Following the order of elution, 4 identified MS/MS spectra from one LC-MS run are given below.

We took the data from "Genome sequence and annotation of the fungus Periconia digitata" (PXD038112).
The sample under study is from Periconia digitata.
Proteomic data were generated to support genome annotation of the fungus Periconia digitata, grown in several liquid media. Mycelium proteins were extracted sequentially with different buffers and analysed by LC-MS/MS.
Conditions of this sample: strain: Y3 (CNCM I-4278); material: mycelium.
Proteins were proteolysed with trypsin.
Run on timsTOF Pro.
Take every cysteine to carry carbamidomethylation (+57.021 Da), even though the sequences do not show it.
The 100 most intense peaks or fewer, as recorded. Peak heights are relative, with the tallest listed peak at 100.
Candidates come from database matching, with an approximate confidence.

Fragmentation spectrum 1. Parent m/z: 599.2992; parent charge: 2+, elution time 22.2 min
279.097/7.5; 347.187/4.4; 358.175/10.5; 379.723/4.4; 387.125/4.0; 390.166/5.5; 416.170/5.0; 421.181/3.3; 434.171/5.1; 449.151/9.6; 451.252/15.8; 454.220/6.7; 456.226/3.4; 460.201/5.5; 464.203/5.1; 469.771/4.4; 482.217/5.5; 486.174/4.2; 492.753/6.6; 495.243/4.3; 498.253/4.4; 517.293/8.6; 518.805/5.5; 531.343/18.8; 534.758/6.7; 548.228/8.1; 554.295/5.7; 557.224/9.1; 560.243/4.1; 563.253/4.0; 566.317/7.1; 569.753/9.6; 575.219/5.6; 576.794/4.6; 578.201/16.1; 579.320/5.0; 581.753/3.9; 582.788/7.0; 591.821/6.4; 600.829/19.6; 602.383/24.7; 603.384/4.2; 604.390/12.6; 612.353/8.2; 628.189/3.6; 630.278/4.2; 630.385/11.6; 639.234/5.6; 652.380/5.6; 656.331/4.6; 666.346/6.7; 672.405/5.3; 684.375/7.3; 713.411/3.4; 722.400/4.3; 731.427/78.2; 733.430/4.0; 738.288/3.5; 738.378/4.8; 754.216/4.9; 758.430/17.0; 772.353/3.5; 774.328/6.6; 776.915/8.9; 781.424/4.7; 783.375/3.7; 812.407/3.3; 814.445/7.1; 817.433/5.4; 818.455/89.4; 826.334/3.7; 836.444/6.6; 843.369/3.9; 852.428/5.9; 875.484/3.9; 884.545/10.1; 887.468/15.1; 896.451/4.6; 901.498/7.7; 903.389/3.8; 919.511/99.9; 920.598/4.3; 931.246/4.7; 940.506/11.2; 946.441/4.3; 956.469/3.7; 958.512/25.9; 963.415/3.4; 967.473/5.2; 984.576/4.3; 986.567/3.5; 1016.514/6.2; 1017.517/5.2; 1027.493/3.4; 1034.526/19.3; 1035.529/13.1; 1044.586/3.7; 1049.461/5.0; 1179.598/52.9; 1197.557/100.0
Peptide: YDTSEAALLSK
Chance of being right: 99%
Alternatives: none
Taxon: Periconia digitata
Fragment matches:
b2: 279.097
y9-H2O^2: 451.252
y5: 531.343
b5-H2O: 578.201
y6: 602.383
y6 13C: 603.384
y7-H2O: 713.411
y7: 731.427
b7: 738.288
y8: 818.455
y9-H2O: 901.498
y9: 919.511
b9-H2O: 946.441
y10-H2O: 1016.514
y10-H2O 13C: 1017.517
y10: 1034.526
y10 13C: 1035.529

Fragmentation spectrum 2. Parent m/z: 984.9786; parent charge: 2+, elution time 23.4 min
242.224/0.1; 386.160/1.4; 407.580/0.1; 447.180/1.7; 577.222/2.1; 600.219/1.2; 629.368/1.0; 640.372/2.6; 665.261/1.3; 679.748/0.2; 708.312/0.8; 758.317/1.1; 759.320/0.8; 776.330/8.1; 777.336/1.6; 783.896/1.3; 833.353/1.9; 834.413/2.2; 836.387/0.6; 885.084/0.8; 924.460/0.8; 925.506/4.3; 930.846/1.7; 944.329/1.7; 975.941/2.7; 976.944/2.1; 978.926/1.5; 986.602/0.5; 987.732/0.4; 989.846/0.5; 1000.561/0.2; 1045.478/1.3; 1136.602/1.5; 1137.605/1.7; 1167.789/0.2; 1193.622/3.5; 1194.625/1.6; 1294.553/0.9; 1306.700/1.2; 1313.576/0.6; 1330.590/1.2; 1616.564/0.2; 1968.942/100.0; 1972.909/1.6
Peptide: TDSTNGSIGPNPTSPLASPR
Chance of being right: 90%
Alternatives: none
Taxon: Periconia digitata
Fragment matches:
y6: 640.372
b8-H2O: 758.317
b8-H2O 13C: 759.320
b8: 776.330
b8 13C: 777.336
b9: 833.353
y9: 925.506
y11: 1136.602
y11 13C: 1137.605
y12: 1193.622
y12 13C: 1194.625
y13: 1306.700
precursor: 1968.942

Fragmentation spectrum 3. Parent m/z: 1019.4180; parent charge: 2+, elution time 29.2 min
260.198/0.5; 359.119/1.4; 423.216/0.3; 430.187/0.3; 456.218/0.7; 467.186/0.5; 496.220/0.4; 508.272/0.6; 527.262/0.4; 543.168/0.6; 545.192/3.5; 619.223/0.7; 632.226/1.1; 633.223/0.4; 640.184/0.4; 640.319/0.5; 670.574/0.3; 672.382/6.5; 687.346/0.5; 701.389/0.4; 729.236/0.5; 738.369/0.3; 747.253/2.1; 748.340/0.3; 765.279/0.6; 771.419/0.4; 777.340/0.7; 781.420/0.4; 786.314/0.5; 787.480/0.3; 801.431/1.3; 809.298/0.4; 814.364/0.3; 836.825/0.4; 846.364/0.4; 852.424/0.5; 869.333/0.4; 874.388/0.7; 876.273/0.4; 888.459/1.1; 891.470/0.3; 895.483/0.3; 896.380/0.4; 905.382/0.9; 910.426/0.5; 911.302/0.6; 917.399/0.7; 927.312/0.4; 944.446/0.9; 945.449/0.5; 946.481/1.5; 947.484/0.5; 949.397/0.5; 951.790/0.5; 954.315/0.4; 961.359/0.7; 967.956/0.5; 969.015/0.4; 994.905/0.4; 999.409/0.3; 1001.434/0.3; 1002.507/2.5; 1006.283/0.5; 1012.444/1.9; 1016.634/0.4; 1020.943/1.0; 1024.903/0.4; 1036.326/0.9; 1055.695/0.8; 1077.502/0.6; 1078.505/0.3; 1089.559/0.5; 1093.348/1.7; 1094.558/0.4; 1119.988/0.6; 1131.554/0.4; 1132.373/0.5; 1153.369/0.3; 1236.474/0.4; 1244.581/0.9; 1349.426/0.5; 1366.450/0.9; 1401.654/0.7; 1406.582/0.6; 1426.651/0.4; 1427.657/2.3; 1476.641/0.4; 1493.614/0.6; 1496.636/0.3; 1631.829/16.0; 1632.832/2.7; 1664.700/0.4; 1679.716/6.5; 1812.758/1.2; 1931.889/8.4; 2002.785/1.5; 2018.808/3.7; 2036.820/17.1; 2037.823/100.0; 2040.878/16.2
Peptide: DGGEWSDCEGGSEPSDLIK
Chance of being right: 90%
Alternatives: none
Taxon: Periconia digitata
Fragment matches:
y2: 260.198
b4: 359.119
b5: 545.192
b6: 632.226
y6: 672.382
b7-H2O: 729.236
b7: 747.253
y7: 801.431
y8: 888.459
y16-NH3^2: 896.380
y10: 1002.507
b9: 1036.326
b10: 1093.348
y11: 1131.554
b11-H2O: 1132.373
b13: 1366.450
y13: 1406.582
y14: 1493.614
y15: 1679.716
precursor: 2037.823

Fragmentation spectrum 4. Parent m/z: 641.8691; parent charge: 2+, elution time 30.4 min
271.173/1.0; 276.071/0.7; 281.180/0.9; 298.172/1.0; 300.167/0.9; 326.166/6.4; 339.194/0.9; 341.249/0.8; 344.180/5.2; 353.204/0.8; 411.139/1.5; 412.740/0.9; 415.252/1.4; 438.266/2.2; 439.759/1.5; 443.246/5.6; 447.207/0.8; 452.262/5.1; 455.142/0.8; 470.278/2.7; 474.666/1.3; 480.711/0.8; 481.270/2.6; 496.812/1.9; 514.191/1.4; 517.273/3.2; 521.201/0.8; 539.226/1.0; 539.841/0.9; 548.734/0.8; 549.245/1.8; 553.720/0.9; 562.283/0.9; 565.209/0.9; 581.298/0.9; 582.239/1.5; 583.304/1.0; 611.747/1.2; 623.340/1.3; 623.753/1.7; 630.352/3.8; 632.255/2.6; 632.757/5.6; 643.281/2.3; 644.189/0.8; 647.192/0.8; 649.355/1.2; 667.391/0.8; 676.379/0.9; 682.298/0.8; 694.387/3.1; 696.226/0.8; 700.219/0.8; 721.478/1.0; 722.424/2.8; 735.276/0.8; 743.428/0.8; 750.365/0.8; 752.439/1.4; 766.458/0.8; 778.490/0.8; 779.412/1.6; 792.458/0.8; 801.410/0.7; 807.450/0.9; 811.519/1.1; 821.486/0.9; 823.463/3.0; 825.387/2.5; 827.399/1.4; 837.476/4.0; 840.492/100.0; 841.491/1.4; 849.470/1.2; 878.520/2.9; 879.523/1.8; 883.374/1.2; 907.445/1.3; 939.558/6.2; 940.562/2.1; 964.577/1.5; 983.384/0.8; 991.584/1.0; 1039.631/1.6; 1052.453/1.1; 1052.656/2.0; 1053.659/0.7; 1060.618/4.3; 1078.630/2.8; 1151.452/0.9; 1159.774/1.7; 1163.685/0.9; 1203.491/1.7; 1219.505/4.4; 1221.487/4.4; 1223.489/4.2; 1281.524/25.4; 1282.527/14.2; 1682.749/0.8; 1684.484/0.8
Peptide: ETLVPLINANAK
Chance of being right: 90%
Alternatives: none
Taxon: Periconia digitata
Fragment matches:
b3-H2O: 326.166
b3: 344.180
a4: 415.252
int PLIN: 438.266
b4: 443.246
y9^2: 470.278
y5: 517.273
y6: 630.352
y7: 743.428
b7: 766.458
y8-NH3: 823.463
y8: 840.492
y8 13C: 841.491
y9: 939.558
y9 13C: 940.562
y10: 1052.656
y10 13C: 1053.659